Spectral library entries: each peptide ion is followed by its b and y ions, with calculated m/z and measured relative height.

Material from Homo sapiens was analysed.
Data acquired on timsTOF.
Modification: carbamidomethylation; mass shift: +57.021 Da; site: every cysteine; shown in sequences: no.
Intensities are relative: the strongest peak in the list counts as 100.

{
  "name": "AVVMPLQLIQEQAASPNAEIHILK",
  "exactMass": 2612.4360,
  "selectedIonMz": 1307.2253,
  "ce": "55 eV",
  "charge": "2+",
  "peakList": {"401.222": [77, "b4"], "498.274": [48, "b5"], "510.340": [100, "y4"], "852.501": [96, "b8"], "1034.599": [46, "y9"], "1121.631": [29, "y10"], "1192.668": [92, "y11"], "1222.686": [33, "b11"], "1263.706": [50, "y12"], "1350.745": [41, "b12"]}
}

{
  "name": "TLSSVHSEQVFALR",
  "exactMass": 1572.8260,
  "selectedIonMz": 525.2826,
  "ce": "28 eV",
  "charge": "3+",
  "peakList": {"288.203": [27, "y2"], "488.271": [26, "b5"], "506.309": [44, "y4"], "543.788": [48, "y9^2"], "593.322": [40, "y10^2"], "605.377": [39, "y5"], "636.838": [51, "y11^2"], "680.354": [100, "y12^2"], "733.436": [41, "y6"], "736.896": [40, "y13^2"], "949.510": [18, "y8"]}
}

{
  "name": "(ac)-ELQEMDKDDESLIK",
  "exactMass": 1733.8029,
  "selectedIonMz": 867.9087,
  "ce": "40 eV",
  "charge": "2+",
  "peakList": {"260.197": [96, "y2"], "285.145": [62, "b2"], "413.203": [100, "b3"], "460.313": [64, "y4"], "542.246": [92, "b4"], "589.356": [63, "y5"], "704.383": [68, "y6"], "788.313": [54, "b6"], "819.409": [31, "y7"], "916.408": [69, "b7"], "947.504": [100, "y8"], "1062.531": [86, "y9"], "1146.462": [28, "b9"], "1193.572": [30, "y10"], "1322.614": [54, "y11"], "1450.673": [46, "y12"]}
}

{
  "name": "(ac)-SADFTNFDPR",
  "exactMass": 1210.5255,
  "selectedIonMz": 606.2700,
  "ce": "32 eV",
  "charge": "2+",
  "peakList": {"201.087": [62, "b2"], "272.172": [95, "y2"], "316.114": [33, "b3"], "387.199": [48, "y3"], "463.182": [47, "b4"], "534.267": [42, "y4"], "564.230": [30, "b5"], "648.310": [100, "y5"], "678.273": [18, "b6"], "749.358": [74, "y6"], "896.426": [43, "y7"], "1011.453": [78, "y8"], "1082.490": [19, "y9"]}
}

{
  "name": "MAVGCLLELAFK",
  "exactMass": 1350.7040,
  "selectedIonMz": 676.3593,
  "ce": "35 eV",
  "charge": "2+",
  "peakList": {"359.175": [47, "b4"], "365.218": [90, "y3"], "607.345": [97, "y5"], "720.429": [42, "y6"], "833.513": [100, "y7"], "993.544": [55, "y8"], "1050.565": [61, "y9"], "1220.671": [67, "y11"]}
}

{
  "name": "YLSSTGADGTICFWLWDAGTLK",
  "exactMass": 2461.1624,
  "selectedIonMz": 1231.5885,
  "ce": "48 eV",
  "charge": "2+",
  "peakList": {"604.330": [78, "y6"], "790.409": [100, "y7"], "795.352": [71, "b8"], "852.373": [49, "b9"], "953.421": [46, "b10"], "1089.573": [68, "y9"], "1396.672": [58, "y11"], "1509.756": [28, "y12"]}
}

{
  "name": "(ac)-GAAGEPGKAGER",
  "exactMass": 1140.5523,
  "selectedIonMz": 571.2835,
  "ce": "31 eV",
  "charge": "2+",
  "peakList": {"304.162": [31, "y2"], "432.220": [100, "y4"], "525.230": [29, "b6"], "560.315": [73, "y5"], "582.252": [19, "b7"], "710.347": [12, "b8"], "838.405": [16, "b10"], "967.448": [16, "b11"], "1042.528": [14, "y11"]}
}

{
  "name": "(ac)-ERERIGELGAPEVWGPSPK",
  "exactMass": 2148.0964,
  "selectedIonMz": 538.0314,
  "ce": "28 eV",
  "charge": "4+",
  "peakList": {"534.280": [100, "y10^2"], "562.790": [89, "y11^2"], "619.332": [59, "y12^2"], "683.854": [65, "y13^2"], "712.364": [47, "y14^2"], "783.411": [100, "b6"], "911.478": [25, "y17^2"], "912.453": [16, "b7"], "1124.573": [81, "y11"], "1237.658": [23, "y12"]}
}